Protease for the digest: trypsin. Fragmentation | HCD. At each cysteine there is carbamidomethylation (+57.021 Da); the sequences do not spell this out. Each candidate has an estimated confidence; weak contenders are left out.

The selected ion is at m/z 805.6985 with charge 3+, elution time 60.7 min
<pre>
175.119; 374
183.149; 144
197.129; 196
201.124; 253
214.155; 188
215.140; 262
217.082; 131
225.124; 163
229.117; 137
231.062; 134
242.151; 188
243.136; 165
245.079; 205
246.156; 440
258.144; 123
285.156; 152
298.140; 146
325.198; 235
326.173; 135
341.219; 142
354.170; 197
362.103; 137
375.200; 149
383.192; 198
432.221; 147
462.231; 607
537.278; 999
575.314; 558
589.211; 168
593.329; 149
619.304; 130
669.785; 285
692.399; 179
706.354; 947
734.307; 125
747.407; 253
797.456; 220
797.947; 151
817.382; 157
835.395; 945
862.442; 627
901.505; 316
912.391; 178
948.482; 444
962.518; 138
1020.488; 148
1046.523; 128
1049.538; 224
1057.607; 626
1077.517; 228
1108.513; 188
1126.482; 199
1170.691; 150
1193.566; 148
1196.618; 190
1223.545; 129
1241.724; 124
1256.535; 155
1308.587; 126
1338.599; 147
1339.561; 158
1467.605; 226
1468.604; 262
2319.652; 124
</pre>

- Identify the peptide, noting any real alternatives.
  1) PARPDPIDMDDDELEMLSEAR (high, 99%)

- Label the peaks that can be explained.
  175.119 (y1), 246.156 (y2), 375.200 (y3), 462.231 (y4), 575.314 (y5), 706.354 (y6), 835.395 (y7), 948.482 (y8), 1077.517 (y9), 325.198 (b3), 537.278 (b5), 862.442 (b8), 1108.513 (b10), 1223.545 (b11), 669.785 (b12^2), 1467.605 (b13), 734.307 (b13^2), 817.382 (y7-H2O), 201.124 (internal LS), 215.140 (internal EL-CO), 217.082 (internal SE), 225.124 (internal EL-H2O), 229.117 (internal ID), 231.062 (internal DD), 243.136 (internal EL), 245.079 (internal DE), 326.173 (internal DPI), 362.103 (internal DMD), 1468.604 (b13 13C)

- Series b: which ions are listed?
  b3, b5, b8, b10, b11, b12 and b13.

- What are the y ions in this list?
  y1, y2, y3, y4, y5, y6, y7, y8 and y9.